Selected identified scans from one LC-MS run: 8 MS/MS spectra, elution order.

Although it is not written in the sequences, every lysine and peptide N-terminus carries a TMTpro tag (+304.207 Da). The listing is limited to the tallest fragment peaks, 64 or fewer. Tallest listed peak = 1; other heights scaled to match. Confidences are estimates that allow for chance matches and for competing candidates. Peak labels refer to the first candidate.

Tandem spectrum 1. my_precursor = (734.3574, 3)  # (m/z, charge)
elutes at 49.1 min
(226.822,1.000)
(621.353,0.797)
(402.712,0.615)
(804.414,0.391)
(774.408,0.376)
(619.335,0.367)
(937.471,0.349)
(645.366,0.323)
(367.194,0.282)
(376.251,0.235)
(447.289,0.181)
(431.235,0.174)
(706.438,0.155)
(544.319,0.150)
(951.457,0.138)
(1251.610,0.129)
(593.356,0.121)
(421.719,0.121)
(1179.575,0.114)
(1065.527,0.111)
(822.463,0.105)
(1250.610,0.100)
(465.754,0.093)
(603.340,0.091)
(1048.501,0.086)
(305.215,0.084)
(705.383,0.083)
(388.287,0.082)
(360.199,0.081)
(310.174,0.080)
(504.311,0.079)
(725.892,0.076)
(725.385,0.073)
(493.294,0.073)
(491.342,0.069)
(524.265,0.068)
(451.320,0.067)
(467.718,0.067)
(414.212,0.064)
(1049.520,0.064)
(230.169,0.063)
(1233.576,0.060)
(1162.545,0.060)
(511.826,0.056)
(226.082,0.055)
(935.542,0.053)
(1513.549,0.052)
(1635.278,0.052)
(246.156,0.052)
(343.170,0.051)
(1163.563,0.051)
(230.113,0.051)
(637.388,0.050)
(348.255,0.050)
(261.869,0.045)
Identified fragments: 246.156 is y2, 305.215 is whole tag, 343.170 is y3-NH3, 348.255 is a1, 360.199 is y3, 376.251 is b1, 414.212 is y4-NH3, 431.235 is y4, 447.289 is b2, 504.311 is b3, 524.265 is y9-H2O(2+), 544.319 is y5, 619.335 is b4, 645.366 is y6, 774.408 is y7, 804.414 is b6, 937.471 is y8, 951.457 is b7, 1048.501 is y9-NH3, 1065.527 is y9, 1162.545 is y10-NH3, 1179.575 is y10, 1233.576 is y11-NH3, 1250.610 is y11, 1251.610 is y11+i
Possible identities:
- AAGDNAM(+15.99)ANQYETLANAR (prob. 99%)
Modified residues: oxidation on M7; Calculated mass: 2200.0503 Da; Bond coverage: 15 of 17; Measured neutral mass: 2200.050 Da

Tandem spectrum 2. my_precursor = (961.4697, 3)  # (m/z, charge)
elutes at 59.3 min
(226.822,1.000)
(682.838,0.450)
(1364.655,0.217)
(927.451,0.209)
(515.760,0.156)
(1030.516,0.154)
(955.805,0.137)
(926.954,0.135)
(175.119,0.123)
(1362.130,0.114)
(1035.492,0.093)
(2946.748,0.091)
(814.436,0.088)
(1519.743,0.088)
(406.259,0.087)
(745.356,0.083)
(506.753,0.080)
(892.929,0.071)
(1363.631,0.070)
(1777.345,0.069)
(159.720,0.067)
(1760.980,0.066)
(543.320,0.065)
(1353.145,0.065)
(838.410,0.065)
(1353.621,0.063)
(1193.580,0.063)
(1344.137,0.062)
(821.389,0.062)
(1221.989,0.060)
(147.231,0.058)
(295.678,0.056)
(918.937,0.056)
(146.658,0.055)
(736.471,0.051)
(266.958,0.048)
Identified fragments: 175.119 is y1, 406.259 is b1, 506.753 is b7-H2O(2+), 515.760 is b7(2+), 543.320 is b2, 682.838 is y11(2+), 814.436 is b5, 821.389 is y7-NH3, 838.410 is y7, 892.929 is b13(2+), 926.954 is y15(2+), 927.451 is y15(2+)+i, 955.805 is precursor-NH3(3+), 1030.516 is b7, 1193.580 is b8, 1364.655 is y11
Possible identities:
- THGVDTDYPLDHEFITGGEYRR (prob. 90%)
Modified residues: only the fixed ones; Calculated mass: 2881.3956 Da; Bond coverage: 9 of 21; Measured neutral mass: 2881.387 Da

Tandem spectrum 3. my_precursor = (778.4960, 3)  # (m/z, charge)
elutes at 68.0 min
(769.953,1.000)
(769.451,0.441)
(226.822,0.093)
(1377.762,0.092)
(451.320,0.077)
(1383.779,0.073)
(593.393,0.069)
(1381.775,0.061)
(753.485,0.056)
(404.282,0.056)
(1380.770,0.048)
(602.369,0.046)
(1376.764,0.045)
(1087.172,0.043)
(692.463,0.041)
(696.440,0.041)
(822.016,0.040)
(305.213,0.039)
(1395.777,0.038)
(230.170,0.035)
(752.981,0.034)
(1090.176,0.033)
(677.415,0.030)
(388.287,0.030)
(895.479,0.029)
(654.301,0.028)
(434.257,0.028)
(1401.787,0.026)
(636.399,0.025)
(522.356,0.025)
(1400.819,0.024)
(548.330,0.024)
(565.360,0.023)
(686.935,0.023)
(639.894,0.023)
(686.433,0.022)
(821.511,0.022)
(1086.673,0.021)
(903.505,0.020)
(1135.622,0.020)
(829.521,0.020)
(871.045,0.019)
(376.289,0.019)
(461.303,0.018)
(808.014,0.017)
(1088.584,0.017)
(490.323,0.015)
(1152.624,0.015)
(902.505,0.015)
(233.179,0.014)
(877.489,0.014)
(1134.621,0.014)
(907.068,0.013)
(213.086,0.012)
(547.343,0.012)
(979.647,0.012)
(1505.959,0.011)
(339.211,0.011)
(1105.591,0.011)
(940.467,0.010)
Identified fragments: 305.213 is whole tag, 434.257 is b1, 451.320 is y1, 490.323 is b3(2+), 522.356 is y2, 547.343 is b2, 593.393 is y3, 639.894 is b6(2+), 692.463 is y4, 696.440 is b7(2+), 752.981 is b8(2+), 753.485 is b8(2+)+i, 821.511 is b9(2+), 822.016 is b9(2+)+i, 829.521 is y5, 871.045 is b10(2+), 979.647 is b3
Possible identities:
- EIKPTTILHVAAK (prob. 90%)
Modified residues: only the fixed ones; Calculated mass: 2332.4664 Da; Bond coverage: 10 of 12; Measured neutral mass: 2332.466 Da

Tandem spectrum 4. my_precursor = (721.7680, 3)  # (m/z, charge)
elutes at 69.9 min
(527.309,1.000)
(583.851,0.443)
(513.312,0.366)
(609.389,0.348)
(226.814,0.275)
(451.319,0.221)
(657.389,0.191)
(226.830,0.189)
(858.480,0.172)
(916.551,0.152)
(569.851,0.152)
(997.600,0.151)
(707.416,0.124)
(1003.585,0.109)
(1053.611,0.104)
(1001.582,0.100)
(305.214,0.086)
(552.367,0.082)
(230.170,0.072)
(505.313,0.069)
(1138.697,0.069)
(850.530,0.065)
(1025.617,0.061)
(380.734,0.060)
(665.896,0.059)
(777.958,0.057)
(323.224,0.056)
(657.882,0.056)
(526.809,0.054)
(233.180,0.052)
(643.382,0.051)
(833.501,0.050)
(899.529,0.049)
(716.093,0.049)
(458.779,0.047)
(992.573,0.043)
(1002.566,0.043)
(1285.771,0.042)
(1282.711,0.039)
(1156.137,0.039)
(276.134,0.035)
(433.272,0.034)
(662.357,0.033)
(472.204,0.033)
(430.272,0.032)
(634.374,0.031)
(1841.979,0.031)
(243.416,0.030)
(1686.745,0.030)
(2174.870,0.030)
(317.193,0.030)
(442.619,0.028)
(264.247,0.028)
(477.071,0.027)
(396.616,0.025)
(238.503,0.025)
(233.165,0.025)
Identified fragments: 276.134 is internal FQ, 305.214 is whole tag, 380.734 is b4(2+), 430.272 is b5(2+), 451.319 is y1, 458.779 is b6(2+), 527.309 is b7(2+), 552.367 is y2, 583.851 is b8(2+), 609.389 is y3, 657.389 is b9(2+), 716.093 is precursor-NH3(3+), 777.958 is b11(2+), 833.501 is y5-NH3, 850.530 is y5, 899.529 is b6-NH3, 916.551 is b6, 997.600 is y6, 1025.617 is a7, 1053.611 is b7
Possible identities:
- RGIEVGHIFQLGTK (prob. 99%)
Modified residues: only the fixed ones; Calculated mass: 2162.2821 Da; Bond coverage: 9 of 13; Measured neutral mass: 2162.282 Da

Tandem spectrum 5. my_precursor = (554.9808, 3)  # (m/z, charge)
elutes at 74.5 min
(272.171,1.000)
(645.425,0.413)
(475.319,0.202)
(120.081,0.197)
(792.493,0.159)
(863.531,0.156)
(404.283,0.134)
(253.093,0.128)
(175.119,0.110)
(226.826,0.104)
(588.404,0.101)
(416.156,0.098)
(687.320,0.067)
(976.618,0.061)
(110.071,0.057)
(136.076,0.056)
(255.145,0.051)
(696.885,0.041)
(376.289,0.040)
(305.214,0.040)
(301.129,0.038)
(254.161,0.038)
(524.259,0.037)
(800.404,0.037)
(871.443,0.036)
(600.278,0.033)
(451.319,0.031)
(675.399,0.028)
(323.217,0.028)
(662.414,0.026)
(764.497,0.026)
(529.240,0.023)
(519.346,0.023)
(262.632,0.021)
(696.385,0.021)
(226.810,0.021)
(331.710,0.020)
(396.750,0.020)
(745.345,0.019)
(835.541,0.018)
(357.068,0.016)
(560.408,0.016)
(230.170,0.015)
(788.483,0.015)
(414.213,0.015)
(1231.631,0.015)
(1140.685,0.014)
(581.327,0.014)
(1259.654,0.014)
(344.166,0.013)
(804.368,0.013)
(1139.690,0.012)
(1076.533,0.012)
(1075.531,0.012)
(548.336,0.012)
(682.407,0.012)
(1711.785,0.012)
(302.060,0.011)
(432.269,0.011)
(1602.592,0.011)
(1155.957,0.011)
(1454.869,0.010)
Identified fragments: 110.071 is imm. H, 120.081 is imm. F, 136.076 is imm. Y, 175.119 is y1, 253.093 is internal HD, 254.161 is y2-H2O, 255.145 is y2-NH3, 262.632 is y4(2+), 272.171 is y2, 301.129 is internal YH, 305.214 is whole tag, 344.166 is y5(2+), 376.289 is a1, 404.283 is b1, 414.213 is internal LYH, 416.156 is internal YHD, 475.319 is b2, 524.259 is y4, 529.240 is internal LYHD, 560.408 is a3, 588.404 is b3, 645.425 is b4, 687.320 is y5, 696.385 is b10(2+), 764.497 is a5, 792.493 is b5, 800.404 is y6, 835.541 is a6, 863.531 is b6, 871.443 is y7, 976.618 is b7, 1075.531 is y9, 1076.533 is y9+i, 1259.654 is y11
Possible identities:
- VALGFALYHDPR (prob. 99%)
Modified residues: only the fixed ones; Calculated mass: 1661.9214 Da; Bond coverage: 10 of 11; Measured neutral mass: 1661.921 Da

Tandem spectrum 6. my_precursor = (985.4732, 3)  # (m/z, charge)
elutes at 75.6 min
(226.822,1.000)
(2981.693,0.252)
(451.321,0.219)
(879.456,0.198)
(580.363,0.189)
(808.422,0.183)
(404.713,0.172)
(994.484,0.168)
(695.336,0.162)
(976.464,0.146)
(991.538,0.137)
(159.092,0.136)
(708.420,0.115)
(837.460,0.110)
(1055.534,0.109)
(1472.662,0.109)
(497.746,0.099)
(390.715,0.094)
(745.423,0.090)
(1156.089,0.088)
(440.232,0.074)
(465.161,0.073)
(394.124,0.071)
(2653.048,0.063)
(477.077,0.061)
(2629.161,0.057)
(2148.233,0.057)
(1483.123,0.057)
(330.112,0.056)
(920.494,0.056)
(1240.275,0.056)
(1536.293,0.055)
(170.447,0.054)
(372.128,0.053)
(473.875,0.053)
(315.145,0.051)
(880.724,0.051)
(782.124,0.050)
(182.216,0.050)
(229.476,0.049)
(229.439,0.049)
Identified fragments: 159.092 is imm. W, 394.124 is internal DYD, 451.321 is y1, 465.161 is internal ADYD, 580.363 is y2, 695.336 is b3, 708.420 is y3, 808.422 is b4, 837.460 is y4, 879.456 is b5, 976.464 is b6-H2O, 991.538 is y6-CH4SO, 994.484 is b6, 1055.534 is y6, 1472.662 is b10
Possible identities:
- EM(+15.99)NIADYDAELWQAM(+15.99)EQEK (prob. 99%)
Modified residues: oxidation on M2 and oxidation on M15; Calculated mass: 2953.3971 Da; Bond coverage: 10 of 18; Measured neutral mass: 2953.398 Da

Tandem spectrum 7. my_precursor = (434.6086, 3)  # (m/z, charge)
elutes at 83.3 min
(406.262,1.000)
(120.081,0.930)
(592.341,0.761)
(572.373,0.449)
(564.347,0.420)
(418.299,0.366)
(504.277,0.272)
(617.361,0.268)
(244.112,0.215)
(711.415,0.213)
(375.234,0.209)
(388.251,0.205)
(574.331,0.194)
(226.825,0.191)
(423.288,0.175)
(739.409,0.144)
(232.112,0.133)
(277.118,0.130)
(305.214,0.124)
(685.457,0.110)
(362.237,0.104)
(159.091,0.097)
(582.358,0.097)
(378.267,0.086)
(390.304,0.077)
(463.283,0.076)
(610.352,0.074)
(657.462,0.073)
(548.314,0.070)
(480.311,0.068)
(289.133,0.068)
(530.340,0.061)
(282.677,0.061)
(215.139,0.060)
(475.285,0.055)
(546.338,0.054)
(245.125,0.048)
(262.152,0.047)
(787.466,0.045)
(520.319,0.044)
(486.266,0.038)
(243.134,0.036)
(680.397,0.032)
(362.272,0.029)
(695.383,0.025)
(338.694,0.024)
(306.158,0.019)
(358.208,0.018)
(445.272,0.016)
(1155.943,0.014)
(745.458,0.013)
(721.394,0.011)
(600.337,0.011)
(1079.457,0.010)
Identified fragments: 245.125 is y2-NH3, 262.152 is y2, 305.214 is whole tag, 358.208 is y3-NH3, 375.234 is y3, 390.304 is a1, 418.299 is b1, 486.266 is y4-H2O, 504.277 is y4, 572.373 is b3, 600.337 is y5-NH3, 617.361 is y5, 657.462 is a4, 685.457 is b4, 787.466 is y7
Possible identities:
- LPGILELSR (prob. 99%)
Modified residues: only the fixed ones; Calculated mass: 1300.8039 Da; Bond coverage: 7 of 8; Measured neutral mass: 1300.804 Da

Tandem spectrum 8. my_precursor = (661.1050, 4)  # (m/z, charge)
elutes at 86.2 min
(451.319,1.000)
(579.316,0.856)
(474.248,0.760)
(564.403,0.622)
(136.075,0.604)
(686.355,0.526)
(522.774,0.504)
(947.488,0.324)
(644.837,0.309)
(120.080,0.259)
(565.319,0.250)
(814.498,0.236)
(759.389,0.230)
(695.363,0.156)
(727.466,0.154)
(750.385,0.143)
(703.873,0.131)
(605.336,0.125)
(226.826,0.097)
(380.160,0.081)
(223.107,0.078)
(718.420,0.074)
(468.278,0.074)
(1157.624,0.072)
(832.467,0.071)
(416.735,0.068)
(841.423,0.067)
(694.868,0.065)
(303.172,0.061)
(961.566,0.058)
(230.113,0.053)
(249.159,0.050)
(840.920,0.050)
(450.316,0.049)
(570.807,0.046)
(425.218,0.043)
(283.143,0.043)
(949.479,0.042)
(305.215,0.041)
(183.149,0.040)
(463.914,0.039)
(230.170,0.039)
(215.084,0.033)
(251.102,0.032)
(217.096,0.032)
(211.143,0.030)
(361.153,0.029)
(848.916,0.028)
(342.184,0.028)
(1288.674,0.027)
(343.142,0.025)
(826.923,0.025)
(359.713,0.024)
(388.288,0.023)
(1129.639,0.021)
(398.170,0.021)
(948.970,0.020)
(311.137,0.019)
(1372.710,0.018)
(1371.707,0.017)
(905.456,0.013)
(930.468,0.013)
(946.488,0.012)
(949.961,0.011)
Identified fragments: 120.080 is imm. F, 136.075 is imm. Y, 183.149 is internal PI-CO, 211.143 is internal PI, 223.107 is internal SY-CO, 230.113 is internal TQ, 251.102 is internal SY, 283.143 is internal YF-CO, 303.172 is b2(2+), 305.215 is whole tag, 311.137 is internal YF, 342.184 is internal PIM, 343.142 is internal MTQ-H2O, 359.713 is b3(2+), 361.153 is internal MTQ, 380.160 is internal YFS-H2O, 398.170 is internal YFS, 416.735 is b4(2+), 451.319 is y1, 468.278 is b1, 474.248 is b5(2+), 522.774 is b6(2+), 564.403 is y2, 570.807 is b7-NH3(2+), 579.316 is b7(2+), 605.336 is b2, 644.837 is b8(2+), 686.355 is b9-H2O(2+), 695.363 is b9(2+), 718.420 is b3, 727.466 is y3, 750.385 is b10-H2O(2+), 759.389 is b10(2+), 814.498 is y4, 832.467 is b4, 840.920 is b11(2+), 841.423 is b11(2+)+i, 905.456 is b12-H2O(2+), 930.468 is b5-NH3, 947.488 is b5, 948.970 is b13-H2O(2+), 949.479 is b13-H2O(2+)+i, 961.566 is y5, 1157.624 is b7, 1288.674 is b8, 1371.707 is b9-H2O, 1372.710 is b9-H2O+i
Possible identities:
- YHLNDPIMTQYFSYLK (prob. 99%)
Modified residues: only the fixed ones; Calculated mass: 2640.3907 Da; Bond coverage: 15 of 15; Measured neutral mass: 2640.391 Da

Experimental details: Protease for the digest: trypsin. Instrument of acquisition: Orbitrap Fusion Lumos.